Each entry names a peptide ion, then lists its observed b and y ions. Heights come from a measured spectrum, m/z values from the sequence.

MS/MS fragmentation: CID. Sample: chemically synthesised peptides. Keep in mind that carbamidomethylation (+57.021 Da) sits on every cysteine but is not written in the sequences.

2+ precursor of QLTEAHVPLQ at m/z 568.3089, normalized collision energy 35
MZ: 242.150; y: 120; assignment: b2
MZ: 260.160; y: 110; assignment: y2
MZ: 340.672; y: 20; assignment: b6^2+
MZ: 343.198; y: 30; assignment: b3
MZ: 357.213; y: 999; assignment: y3
MZ: 397.214; y: 20; assignment: y7^2+
MZ: 438.732; y: 70; assignment: b8^2+
MZ: 447.738; y: 70; assignment: y8^2+
MZ: 456.282; y: 180; assignment: y4
MZ: 472.240; y: 80; assignment: b4
MZ: 495.274; y: 190; assignment: b9^2+
MZ: 504.280; y: 50; assignment: y9^2+
MZ: 543.277; y: 40; assignment: b5
MZ: 593.341; y: 110; assignment: y5
MZ: 664.378; y: 230; assignment: y6
MZ: 680.336; y: 60; assignment: b6
MZ: 779.405; y: 480; assignment: b7
MZ: 793.420; y: 120; assignment: y7
MZ: 876.457; y: 50; assignment: b8
MZ: 894.468; y: 400; assignment: y8
MZ: 989.541; y: 370; assignment: b9
MZ: 1007.552; y: 30; assignment: y9

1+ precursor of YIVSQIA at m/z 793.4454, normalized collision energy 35
MZ: 277.155; y: 30; assignment: b2
MZ: 331.198; y: 20; assignment: y3
MZ: 376.223; y: 40; assignment: b3
MZ: 418.230; y: 50; assignment: y4
MZ: 463.255; y: 20; assignment: b4
MZ: 517.298; y: 40; assignment: y5
MZ: 591.314; y: 320; assignment: b5
MZ: 704.398; y: 999; assignment: b6

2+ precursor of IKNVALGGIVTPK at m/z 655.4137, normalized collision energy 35
MZ: 242.186; y: 40; assignment: b2
MZ: 244.166; y: 160; assignment: y2
MZ: 345.213; y: 120; assignment: y3
MZ: 356.229; y: 170; assignment: b3
MZ: 377.235; y: 10; assignment: b8^2+
MZ: 392.750; y: 20; assignment: y8^2+
MZ: 428.269; y: 20; assignment: y9^2+
MZ: 433.777; y: 10; assignment: b9^2+
MZ: 444.282; y: 60; assignment: y4
MZ: 455.298; y: 310; assignment: b4
MZ: 477.803; y: 589; assignment: y10^2+
MZ: 483.311; y: 20; assignment: b10^2+
MZ: 526.335; y: 150; assignment: b5
MZ: 533.835; y: 60; assignment: b11^2+
MZ: 534.824; y: 30; assignment: y11^2+
MZ: 557.366; y: 50; assignment: y5
MZ: 582.361; y: 70; assignment: b12^2+
MZ: 598.872; y: 340; assignment: y12^2+
MZ: 614.387; y: 140; assignment: y6
MZ: 639.419; y: 360; assignment: b6
MZ: 671.409; y: 380; assignment: y7
MZ: 696.440; y: 80; assignment: b7
MZ: 753.462; y: 70; assignment: b8
MZ: 784.493; y: 250; assignment: y8
MZ: 855.530; y: 649; assignment: y9
MZ: 866.546; y: 80; assignment: b9
MZ: 954.598; y: 999; assignment: y10
MZ: 965.614; y: 190; assignment: b10
MZ: 1066.662; y: 320; assignment: b11
MZ: 1068.641; y: 40; assignment: y11
MZ: 1163.715; y: 40; assignment: b12

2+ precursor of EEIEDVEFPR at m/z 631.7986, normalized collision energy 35
MZ: 259.092; y: 80; assignment: b2
MZ: 272.172; y: 569; assignment: y2
MZ: 324.179; y: 10; assignment: y5^2+
MZ: 372.177; y: 150; assignment: b3
MZ: 381.693; y: 20; assignment: y6^2+
MZ: 419.240; y: 929; assignment: y3
MZ: 446.214; y: 70; assignment: y7^2+
MZ: 501.219; y: 120; assignment: b4
MZ: 502.756; y: 290; assignment: y8^2+
MZ: 548.283; y: 999; assignment: y4
MZ: 567.277; y: 110; assignment: y9^2+
MZ: 616.246; y: 130; assignment: b5
MZ: 647.351; y: 300; assignment: y5
MZ: 715.314; y: 130; assignment: b6
MZ: 762.378; y: 609; assignment: y6
MZ: 844.357; y: 200; assignment: b7
MZ: 891.421; y: 559; assignment: y7
MZ: 991.425; y: 210; assignment: b8
MZ: 1004.505; y: 270; assignment: y8
MZ: 1088.478; y: 90; assignment: b9
MZ: 1133.547; y: 30; assignment: y9

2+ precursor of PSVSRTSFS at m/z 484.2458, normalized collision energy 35
MZ: 185.092; y: 360; assignment: b2
MZ: 253.118; y: 190; assignment: y2
MZ: 284.160; y: 30; assignment: b3
MZ: 299.153; y: 10; assignment: y5^2+
MZ: 314.674; y: 20; assignment: b6^2+
MZ: 340.150; y: 759; assignment: y3
MZ: 342.669; y: 60; assignment: y6^2+
MZ: 371.193; y: 40; assignment: b4
MZ: 392.203; y: 799; assignment: y7^2+
MZ: 431.725; y: 70; assignment: b8^2+
MZ: 435.719; y: 160; assignment: y8^2+
MZ: 441.198; y: 60; assignment: y4
MZ: 527.294; y: 20; assignment: b5
MZ: 597.299; y: 20; assignment: y5
MZ: 628.341; y: 410; assignment: b6
MZ: 684.331; y: 10; assignment: y6
MZ: 715.373; y: 80; assignment: b7
MZ: 783.400; y: 999; assignment: y7

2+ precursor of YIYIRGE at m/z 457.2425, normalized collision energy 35
MZ: 277.155; y: 320; assignment: b2
MZ: 319.169; y: 20; assignment: y5^2+
MZ: 361.183; y: 40; assignment: y3
MZ: 440.218; y: 70; assignment: b3
MZ: 474.267; y: 90; assignment: y4
MZ: 553.302; y: 10; assignment: b4
MZ: 637.330; y: 999; assignment: y5
MZ: 709.403; y: 10; assignment: b5
MZ: 750.414; y: 10; assignment: y6

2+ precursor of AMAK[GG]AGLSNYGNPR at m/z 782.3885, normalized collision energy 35
MZ: 272.172; y: 300; assignment: y2
MZ: 274.122; y: 40; assignment: b3
MZ: 386.215; y: 80; assignment: y3
MZ: 422.721; y: 20; assignment: b8^2+
MZ: 443.236; y: 250; assignment: y4
MZ: 460.733; y: 10; assignment: y8^2+
MZ: 489.244; y: 30; assignment: y9^2+
MZ: 516.260; y: 240; assignment: b4
MZ: 561.274; y: 30; assignment: b10^2+
MZ: 587.297; y: 390; assignment: b5
MZ: 589.785; y: 20; assignment: b11^2+
MZ: 606.299; y: 210; assignment: y5
MZ: 644.318; y: 330; assignment: b6
MZ: 645.831; y: 310; assignment: y11^2+
MZ: 646.806; y: 150; assignment: b12^2+
MZ: 681.350; y: 639; assignment: y12^2+
MZ: 695.333; y: 20; assignment: b13^2+
MZ: 720.342; y: 380; assignment: y6
MZ: 746.870; y: 90; assignment: y13^2+
MZ: 757.403; y: 430; assignment: b7
MZ: 807.374; y: 689; assignment: y7
MZ: 844.435; y: 230; assignment: b8
MZ: 920.458; y: 230; assignment: y8
MZ: 958.477; y: 90; assignment: b9
MZ: 977.480; y: 999; assignment: y9
MZ: 1048.517; y: 959; assignment: y10
MZ: 1121.541; y: 140; assignment: b10
MZ: 1178.562; y: 70; assignment: b11
MZ: 1290.655; y: 40; assignment: y11
MZ: 1292.605; y: 340; assignment: b12
MZ: 1361.692; y: 20; assignment: y12
MZ: 1389.658; y: 30; assignment: b13

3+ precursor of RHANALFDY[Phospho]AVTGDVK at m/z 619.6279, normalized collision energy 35
MZ: 183.106; y: 10; assignment: b3^2+
MZ: 209.618; y: 10; assignment: y4^2+
MZ: 240.127; y: 40; assignment: b4^2+
MZ: 246.181; y: 140; assignment: y2
MZ: 260.142; y: 40; assignment: y5^2+
MZ: 275.646; y: 120; assignment: b5^2+
MZ: 294.167; y: 20; assignment: b2
MZ: 309.676; y: 20; assignment: y6^2+
MZ: 332.188; y: 150; assignment: b6^2+
MZ: 345.195; y: 40; assignment: y7^2+
MZ: 361.208; y: 70; assignment: y3
MZ: 365.204; y: 40; assignment: b3
MZ: 405.722; y: 140; assignment: b7^2+
MZ: 418.230; y: 270; assignment: y4
MZ: 463.236; y: 300; assignment: b8^2+
MZ: 466.710; y: 40; assignment: y8^2+
MZ: 479.247; y: 40; assignment: b4
MZ: 519.277; y: 519; assignment: y5
MZ: 524.223; y: 180; assignment: y9^2+
MZ: 550.284; y: 280; assignment: b5
MZ: 584.750; y: 669; assignment: b9^2+
MZ: 597.758; y: 999; assignment: y10^2+
MZ: 654.300; y: 90; assignment: y11^2+
MZ: 663.369; y: 500; assignment: b6
MZ: 669.803; y: 350; assignment: b11^2+
MZ: 689.383; y: 210; assignment: y7
MZ: 689.818; y: 60; assignment: y12^2+
MZ: 720.327; y: 240; assignment: b12^2+
MZ: 746.840; y: 30; assignment: y13^2+
MZ: 748.838; y: 799; assignment: b13^2+
MZ: 782.358; y: 50; assignment: y14^2+
MZ: 806.351; y: 549; assignment: b14^2+
MZ: 810.437; y: 180; assignment: b7
MZ: 850.888; y: 30; assignment: y15^2+
MZ: 855.885; y: 200; assignment: b15^2+
MZ: 925.464; y: 40; assignment: b8
MZ: 932.412; y: 140; assignment: y8
MZ: 1047.439; y: 190; assignment: y9
MZ: 1194.508; y: 140; assignment: y10
MZ: 1239.531; y: 10; assignment: b10
MZ: 1338.599; y: 10; assignment: b11

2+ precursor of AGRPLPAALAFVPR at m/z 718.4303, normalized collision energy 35
MZ: 272.172; y: 50; assignment: y2
MZ: 285.167; y: 240; assignment: b3
MZ: 371.240; y: 20; assignment: y3
MZ: 424.261; y: 80; assignment: b9^2+
MZ: 459.780; y: 90; assignment: b10^2+
MZ: 471.282; y: 50; assignment: y9^2+
MZ: 495.304; y: 30; assignment: b5
MZ: 518.309; y: 40; assignment: y4
MZ: 527.824; y: 20; assignment: y10^2+
MZ: 533.314; y: 30; assignment: b11^2+
MZ: 582.848; y: 20; assignment: b12^2+
MZ: 589.346; y: 70; assignment: y5
MZ: 631.374; y: 20; assignment: b13^2+
MZ: 654.401; y: 70; assignment: y12^2+
MZ: 663.394; y: 20; assignment: b7
MZ: 682.912; y: 20; assignment: y13^2+
MZ: 702.430; y: 50; assignment: y6
MZ: 734.431; y: 40; assignment: b8
MZ: 773.467; y: 60; assignment: y7
MZ: 844.504; y: 40; assignment: y8
MZ: 847.515; y: 30; assignment: b9
MZ: 918.552; y: 100; assignment: b10
MZ: 941.557; y: 440; assignment: y9
MZ: 1054.641; y: 30; assignment: y10
MZ: 1065.620; y: 90; assignment: b11
MZ: 1151.693; y: 999; assignment: y11
MZ: 1164.689; y: 250; assignment: b12
MZ: 1261.742; y: 30; assignment: b13

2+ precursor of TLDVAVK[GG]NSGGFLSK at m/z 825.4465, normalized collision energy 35
MZ: 234.145; y: 20; assignment: y2
MZ: 330.166; y: 220; assignment: b3
MZ: 347.229; y: 100; assignment: y3
MZ: 348.190; y: 10; assignment: y7^2+
MZ: 429.234; y: 70; assignment: b4
MZ: 494.297; y: 70; assignment: y4
MZ: 500.271; y: 170; assignment: b5
MZ: 526.280; y: 50; assignment: y9^2+
MZ: 551.319; y: 110; assignment: y5
MZ: 575.814; y: 130; assignment: y10^2+
MZ: 599.340; y: 130; assignment: b6
MZ: 608.340; y: 210; assignment: y6
MZ: 611.333; y: 140; assignment: y11^2+
MZ: 652.336; y: 30; assignment: b12^2+
MZ: 660.867; y: 200; assignment: y12^2+
MZ: 695.372; y: 310; assignment: y7
MZ: 718.381; y: 350; assignment: y13^2+
MZ: 752.394; y: 20; assignment: b14^2+
MZ: 774.923; y: 30; assignment: y14^2+
MZ: 809.415; y: 639; assignment: y8
MZ: 841.478; y: 120; assignment: b7
MZ: 955.521; y: 70; assignment: b8
MZ: 1042.553; y: 60; assignment: b9
MZ: 1051.553; y: 999; assignment: y9
MZ: 1099.574; y: 30; assignment: b10
MZ: 1150.621; y: 519; assignment: y10
MZ: 1156.596; y: 30; assignment: b11
MZ: 1221.659; y: 519; assignment: y11
MZ: 1303.664; y: 70; assignment: b12
MZ: 1320.727; y: 50; assignment: y12
MZ: 1416.748; y: 140; assignment: b13
MZ: 1435.754; y: 50; assignment: y13
MZ: 1503.780; y: 70; assignment: b14